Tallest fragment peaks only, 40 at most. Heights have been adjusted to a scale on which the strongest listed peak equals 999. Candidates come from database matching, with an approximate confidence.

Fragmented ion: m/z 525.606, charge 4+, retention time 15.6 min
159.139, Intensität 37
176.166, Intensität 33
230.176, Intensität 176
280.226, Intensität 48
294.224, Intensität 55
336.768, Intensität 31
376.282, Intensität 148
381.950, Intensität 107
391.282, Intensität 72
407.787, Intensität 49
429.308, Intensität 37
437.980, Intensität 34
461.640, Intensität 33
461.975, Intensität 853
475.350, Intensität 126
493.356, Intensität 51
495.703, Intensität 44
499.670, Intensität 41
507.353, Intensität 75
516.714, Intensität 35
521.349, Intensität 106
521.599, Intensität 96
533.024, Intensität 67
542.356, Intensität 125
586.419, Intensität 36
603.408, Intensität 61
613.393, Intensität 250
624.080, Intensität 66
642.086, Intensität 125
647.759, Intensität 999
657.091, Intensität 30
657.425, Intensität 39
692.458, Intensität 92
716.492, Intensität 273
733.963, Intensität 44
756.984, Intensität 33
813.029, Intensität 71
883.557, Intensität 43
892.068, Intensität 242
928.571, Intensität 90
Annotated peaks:
376.282 → y1
475.350 → y2
603.408 → y3
716.492 → y4
928.571 → y6
756.984 → y9++
294.224 → b1++
407.787 → b3++
586.419 → b4++
391.282 → b4+++
692.458 → b6++
461.975 → b6+++
499.670 → b7+++
813.029 → b8++
542.356 → b8+++
521.349 → p-NH3++++
521.599 → p-NH3++++ iso1
Assignment: (+229.16)-K(+229.16)LNK(+229.16)PDLQVK(+229.16)
How sure: 99%
Alternative assignments: n/a
Chemical formula: C85[13C]16H175N19[15N]4O23; Calculated monoisotopic mass: 2098.3649 Da

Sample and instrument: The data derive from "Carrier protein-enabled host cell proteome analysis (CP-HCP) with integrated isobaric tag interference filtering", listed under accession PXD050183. This sample is of Escherichia coli origin. Protease used: trypsin. Spectra were acquired by HCD fragmentation; the instrument was Orbitrap Fusion.